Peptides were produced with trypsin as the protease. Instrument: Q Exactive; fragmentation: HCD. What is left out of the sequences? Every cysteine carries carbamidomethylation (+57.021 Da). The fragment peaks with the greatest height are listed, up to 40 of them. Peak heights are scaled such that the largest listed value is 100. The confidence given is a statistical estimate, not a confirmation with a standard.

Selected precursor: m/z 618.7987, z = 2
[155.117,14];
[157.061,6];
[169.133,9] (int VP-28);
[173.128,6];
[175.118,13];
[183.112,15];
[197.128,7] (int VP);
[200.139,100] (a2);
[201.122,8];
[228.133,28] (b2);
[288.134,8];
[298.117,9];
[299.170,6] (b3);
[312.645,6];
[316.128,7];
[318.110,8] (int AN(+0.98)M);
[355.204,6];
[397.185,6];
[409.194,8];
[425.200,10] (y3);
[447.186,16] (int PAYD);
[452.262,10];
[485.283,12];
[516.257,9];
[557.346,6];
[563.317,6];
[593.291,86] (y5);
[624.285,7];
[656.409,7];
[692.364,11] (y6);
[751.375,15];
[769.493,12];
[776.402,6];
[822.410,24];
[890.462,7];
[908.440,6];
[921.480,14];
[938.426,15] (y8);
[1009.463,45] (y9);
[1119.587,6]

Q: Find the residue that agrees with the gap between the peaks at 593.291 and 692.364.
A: Observed 99.073, residue mass 99.068, matched to valine (V).

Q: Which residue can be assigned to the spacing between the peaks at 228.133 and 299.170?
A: gap=71.037; residue=alanine (A); residue mass=71.037

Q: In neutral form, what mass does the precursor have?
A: It comes to 1235.583 Da, via (m/z − 1.00728) × 2.

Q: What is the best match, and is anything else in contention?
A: NIAN(+0.98)MVPAYDK 95%

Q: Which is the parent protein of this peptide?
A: Carbonic anhydrase, chloroplastic (P27141, Nicotiana tabacum), residues 175 to 185; number of other genes with the same peptide: 5.

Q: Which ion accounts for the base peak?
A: The peak at m/z 200.139 comes from a2, that is, the first 2 residues (NI), charge 1+, minus CO.

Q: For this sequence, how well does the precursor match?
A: The mass error is -2.2 ppm, as the calculated m/z is 618.8001.

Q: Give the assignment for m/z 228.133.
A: m/z 228.133: b2, the first 2 residues (NI), charge 1+.